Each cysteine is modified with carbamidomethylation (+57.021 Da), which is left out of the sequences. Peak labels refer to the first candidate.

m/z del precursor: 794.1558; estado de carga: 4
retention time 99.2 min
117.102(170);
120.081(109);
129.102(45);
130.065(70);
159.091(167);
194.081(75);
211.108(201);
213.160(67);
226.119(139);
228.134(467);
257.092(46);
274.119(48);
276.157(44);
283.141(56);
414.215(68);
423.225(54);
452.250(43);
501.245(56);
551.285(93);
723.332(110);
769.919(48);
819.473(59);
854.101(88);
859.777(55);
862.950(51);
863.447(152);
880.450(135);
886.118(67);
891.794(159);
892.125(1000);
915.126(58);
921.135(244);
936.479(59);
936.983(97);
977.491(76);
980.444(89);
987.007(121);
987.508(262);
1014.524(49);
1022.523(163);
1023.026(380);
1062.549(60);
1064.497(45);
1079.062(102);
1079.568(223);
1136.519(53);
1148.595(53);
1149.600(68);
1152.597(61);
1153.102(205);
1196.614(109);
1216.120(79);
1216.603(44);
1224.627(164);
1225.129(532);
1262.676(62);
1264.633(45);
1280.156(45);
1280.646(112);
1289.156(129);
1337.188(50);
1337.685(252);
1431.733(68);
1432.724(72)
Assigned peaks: 276.157 y(2) +EK | 423.225 y(3) +F | 551.285 y(4) +Q | 723.332 y(6) +GD | 980.444 y(8) +WA | 1431.733 y(13) | 862.950 y(15) 2+ +HR | 936.479 y(16) 2+ +F | 987.007 y(17) 2+ +T | 1022.523 y(18) 2+ +A | 1079.062 y(19) 2+ +L | 1152.597 y(20) 2+ +F | 1224.627 y(22) 2+ +GS | 1337.188 y(24) 2+ +PQ | 891.794 y(24) 3+ | 228.134 b(2) +VQ | 414.215 b(3) +W | 501.245 b(4) +S | 129.102 y(1)-H2O | 1216.120 y(22)-NH3 2+ | 1280.156 y(23)-NH3 2+ | 211.108 b(2)-NH3 | 283.141 int. PQG | 120.081 immonium F | 159.091 immonium W | 936.983 y(16) 2+ M+1 | 987.508 y(17) 2+ M+1 | 1023.026 y(18) 2+ M+1 | 1079.568 y(19) 2+ M+1 | 1280.646 y(23)-NH3 2+ M+1 | 1432.724 y(13) M+1
Best hit: VQWSPQGSFLATFHRPGIALWAGDQFEK
Assignment confidence: 99%
Not ruled out: none found
Modifications: none
Elemental formula: C149H213N39O39
Share of listed intensity explained: 47%
Bond coverage: 16 of 27
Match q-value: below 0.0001
Order taken from the database: V1-Q2, P5-Q6, G7-S8, H14-R15, P16-L20, W21-A22, G23-D24, E27-K28

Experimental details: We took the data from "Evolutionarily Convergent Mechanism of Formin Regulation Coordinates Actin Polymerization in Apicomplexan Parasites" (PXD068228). The sample is from Toxoplasma gondii ME49. The sample: strain: ME49; extract: in-gel tryptic digest. Proteins were cut into peptides with trypsin. Spectrometer: Orbitrap Eclipse.